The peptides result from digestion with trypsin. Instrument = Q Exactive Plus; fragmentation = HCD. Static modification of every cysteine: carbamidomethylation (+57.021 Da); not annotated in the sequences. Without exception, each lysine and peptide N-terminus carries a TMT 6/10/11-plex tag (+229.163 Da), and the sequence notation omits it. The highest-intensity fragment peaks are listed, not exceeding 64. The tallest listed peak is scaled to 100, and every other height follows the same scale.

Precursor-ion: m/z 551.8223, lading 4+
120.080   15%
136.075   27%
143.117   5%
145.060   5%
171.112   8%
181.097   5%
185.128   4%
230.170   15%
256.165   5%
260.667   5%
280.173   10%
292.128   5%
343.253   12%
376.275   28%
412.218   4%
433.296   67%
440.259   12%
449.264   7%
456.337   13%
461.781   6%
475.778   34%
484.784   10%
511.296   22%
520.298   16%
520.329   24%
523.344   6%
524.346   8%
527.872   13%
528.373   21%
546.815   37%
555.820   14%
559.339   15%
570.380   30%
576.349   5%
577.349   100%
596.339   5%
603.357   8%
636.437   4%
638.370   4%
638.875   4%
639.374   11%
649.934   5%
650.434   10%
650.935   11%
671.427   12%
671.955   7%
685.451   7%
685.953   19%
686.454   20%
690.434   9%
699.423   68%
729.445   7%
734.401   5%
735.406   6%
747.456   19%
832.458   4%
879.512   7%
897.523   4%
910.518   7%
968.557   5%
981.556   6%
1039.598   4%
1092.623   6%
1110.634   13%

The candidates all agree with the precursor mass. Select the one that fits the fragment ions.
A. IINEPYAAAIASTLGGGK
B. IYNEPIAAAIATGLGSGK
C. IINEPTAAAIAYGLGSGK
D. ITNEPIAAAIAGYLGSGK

C
b and y ions that find a matching peak: 6 for A, 8 for B, 17 for C and 13 for D.

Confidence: almost certain
Ions assigned:
ion	m/z
Y immonium	136.075
GL-CO internal	143.117
GS internal	145.060
GL internal	171.112
AI internal	185.128
tag ion	230.170
AAI internal	256.165
y3(2+)	260.667
y4-H2O(2+)	280.173
AYG internal	292.128
b1	343.253
y1	376.275
PTAAA internal	412.218
y2	433.296
b2	456.337
y3	520.329
y4-H2O	559.339
b3	570.380
y4	577.349
a4	671.427
y5	690.434
b4	699.423
y6-H2O	729.445
y6	747.456
b6-H2O	879.512
b6	897.523
y7	910.518
b7	968.557
y8	981.556
b8	1039.598
b9-H2O	1092.623
b9	1110.634